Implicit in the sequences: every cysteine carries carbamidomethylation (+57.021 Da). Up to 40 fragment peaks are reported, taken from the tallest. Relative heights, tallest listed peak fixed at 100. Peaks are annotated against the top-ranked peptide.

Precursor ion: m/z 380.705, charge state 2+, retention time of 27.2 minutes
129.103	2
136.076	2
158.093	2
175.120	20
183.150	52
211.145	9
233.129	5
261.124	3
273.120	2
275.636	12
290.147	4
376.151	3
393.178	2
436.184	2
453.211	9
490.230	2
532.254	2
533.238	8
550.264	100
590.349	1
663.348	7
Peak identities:
175.120  y1 +R
290.147  y2 +D
453.211  y3 +Y
550.264  y4 +P
275.636  y4^2
663.348  y5 +L
211.145  b2 +PL
158.093  y1-17
273.120  y2-17
436.184  y3-17
532.254  y4-18
533.238  y4-17
183.150  a2
233.129  internal PY-28
261.124  internal PY
376.151  internal PYD
136.076  imm Y
Leading candidate: PLPYDR
Confidence: 0.99
Runners-up: n/a
PTMs: none; Theoretical neutral mass: 759.3915 Da; Matched intensity: 97%; Bond coverage: 5 of 5; Protein: Kelch-like protein 34 (KLHL34, Q8N239); Precursor neutral mass: 759.395 Da; Order taken from the database: none

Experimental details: The sample was sourced from Homo sapiens. Proteolysis was carried out with trypsin. The technique used to fragment the peptides was HCD.